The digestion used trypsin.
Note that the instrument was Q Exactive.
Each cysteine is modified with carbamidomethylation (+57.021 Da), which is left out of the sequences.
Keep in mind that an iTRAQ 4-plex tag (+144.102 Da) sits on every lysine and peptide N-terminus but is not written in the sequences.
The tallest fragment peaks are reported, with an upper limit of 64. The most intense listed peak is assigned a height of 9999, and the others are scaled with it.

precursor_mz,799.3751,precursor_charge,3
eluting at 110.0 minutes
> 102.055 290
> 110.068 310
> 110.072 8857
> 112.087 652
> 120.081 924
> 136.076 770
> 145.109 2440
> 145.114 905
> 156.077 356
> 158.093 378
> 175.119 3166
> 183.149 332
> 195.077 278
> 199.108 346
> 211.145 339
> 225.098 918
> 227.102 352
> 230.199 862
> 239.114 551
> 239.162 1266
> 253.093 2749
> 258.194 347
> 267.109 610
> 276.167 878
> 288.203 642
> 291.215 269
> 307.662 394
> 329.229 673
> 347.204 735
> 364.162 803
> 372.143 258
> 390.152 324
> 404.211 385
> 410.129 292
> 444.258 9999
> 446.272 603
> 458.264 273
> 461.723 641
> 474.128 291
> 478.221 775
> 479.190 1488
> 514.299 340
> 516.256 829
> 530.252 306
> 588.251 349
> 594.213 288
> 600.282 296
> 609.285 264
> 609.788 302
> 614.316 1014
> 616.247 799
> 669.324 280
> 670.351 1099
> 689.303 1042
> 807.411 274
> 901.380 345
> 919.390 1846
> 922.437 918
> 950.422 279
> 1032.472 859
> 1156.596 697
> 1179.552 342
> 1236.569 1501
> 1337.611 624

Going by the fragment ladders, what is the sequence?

The precursor appears at m/z 799.3751 with charge 3+; its neutral mass is 2395.103 Da.

Take water plus a proton (19.018) as the start and read the y series from the C-terminus:
y1 175.119: +156.101 = R
y2 276.167: +101.048 = T
y3 347.204: +71.037 = A
y4 446.272: +99.068 = V
y5 689.303: +243.031 = Y(+79.97)
y7 919.390: +230.087 = a gap consistent with E + T
y8 1032.472: +113.082 = L/I
y9 1179.552: +147.080 = F
y10 1236.569: +57.017 = G
y11 1337.611: +101.042 = T
The whole peptide (MH+) lies 1058.50 above the last y ion, matching residues left unassigned

b ladder, starting at 1.007 for a proton, read from the N-terminus:
b1 258.194: +257.187 = L/I with the terminal +144.10
b2 329.229: +71.035 = A
b3 444.258: +115.029 = D
b5 670.351: +226.093 = a gap consistent with E + P
b6 807.411: +137.060 = H
b7 922.437: +115.026 = D

b 922.437 plus y 1337.611 differs from the neutral mass plus two protons by 137.07 = H

What the steps support is LAD<gap 226.093>HDHTGFL<gap 230.087>Y(ph)VATR; they leave the rest open. Mass does not tell L from I, so L stands for either.

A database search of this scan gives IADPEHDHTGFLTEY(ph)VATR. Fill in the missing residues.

226.093 = PE (calculated 226.095)
230.087 = TE (calculated 230.090)
Calculated mass 2395.097 Da; observed 2395.103 Da.

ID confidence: confident
Ions assigned: 102.055 E immonium, 110.072 H immonium, 112.087 R-NH3 immonium, 120.081 F immonium, 136.076 Y immonium, 145.109 tag ion, 158.093 y1-NH3, 175.119 y1, 199.108 int PE-CO, 225.098 int HD-CO, 227.102 int PE, 230.199 a1, 239.114 int HT, 253.093 int HD, 258.194 b1, 267.109 int EH, 276.167 y2, 329.229 b2, 347.204 y3, 364.162 int PEH, 390.152 int HDH, 404.211 b6++, 444.258 b3, 446.272 y4, 461.723 b7++, 474.128 int TEY(ph), 479.190 int DPEH, 530.252 b8++, 600.282 b10-H2O++, 609.285 b10++, 609.788 y10-H2O++, 616.247 int PEHDH, 670.351 b5, 689.303 y5, 807.411 b6, 901.380 y7-H2O, 919.390 y7, 922.437 b7, 1032.472 y8, 1179.552 y9, 1236.569 y10, 1337.611 y11